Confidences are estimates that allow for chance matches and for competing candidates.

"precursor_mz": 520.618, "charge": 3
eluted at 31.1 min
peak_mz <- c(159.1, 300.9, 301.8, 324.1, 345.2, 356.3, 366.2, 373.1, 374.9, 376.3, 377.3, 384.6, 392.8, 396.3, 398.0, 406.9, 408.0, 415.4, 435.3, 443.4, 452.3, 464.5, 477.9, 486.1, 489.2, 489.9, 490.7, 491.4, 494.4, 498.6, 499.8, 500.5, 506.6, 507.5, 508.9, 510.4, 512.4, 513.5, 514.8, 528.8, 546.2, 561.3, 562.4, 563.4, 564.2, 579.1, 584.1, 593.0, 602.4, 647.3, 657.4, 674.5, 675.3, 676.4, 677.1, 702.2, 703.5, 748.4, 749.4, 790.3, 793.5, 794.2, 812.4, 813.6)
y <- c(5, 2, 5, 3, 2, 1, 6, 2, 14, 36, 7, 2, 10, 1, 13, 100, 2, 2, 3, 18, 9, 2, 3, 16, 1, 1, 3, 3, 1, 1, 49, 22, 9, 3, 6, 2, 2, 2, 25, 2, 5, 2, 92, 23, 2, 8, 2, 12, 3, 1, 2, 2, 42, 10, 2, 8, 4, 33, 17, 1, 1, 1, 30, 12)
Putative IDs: {"[+229.1629]-ASGTEHWWK[+229.1629]": 0.98}
Calculated mass: 1558.8298 Da | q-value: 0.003 | From protein: Importin-9 (Ipo9, Q91YE6) | Observed mass: 1558.832 Da
Annotation:
406.9 → b6++
562.4 → y2
499.8 → b7++
675.3 → b5
376.3 → y1
748.4 → y3
812.4 → b6
514.8 → prec-H2O+++
563.4 → y2 iso1
443.4 → y4++
749.4 → y3 iso1
374.9 → y3++
813.6 → b6 iso1
593.0 → b8++
676.4 → b5 iso1
377.3 → y1 iso1
159.1 → W immonium
546.2 → b4

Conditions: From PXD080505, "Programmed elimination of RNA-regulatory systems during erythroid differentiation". The study covers Homo sapiens and Mus musculus. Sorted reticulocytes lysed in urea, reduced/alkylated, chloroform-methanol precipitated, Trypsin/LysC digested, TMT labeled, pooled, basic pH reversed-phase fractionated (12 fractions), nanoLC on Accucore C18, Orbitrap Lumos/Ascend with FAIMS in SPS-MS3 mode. The sample: material: sorted blood reticulocytes; method: TMT multiplexed, SPS-MS3 with FAIMS; fraction: BPRP fraction 10. Peptides were produced with trypsin as the protease. Fragmented using CID. Fragment tolerance: 0.5 m/z.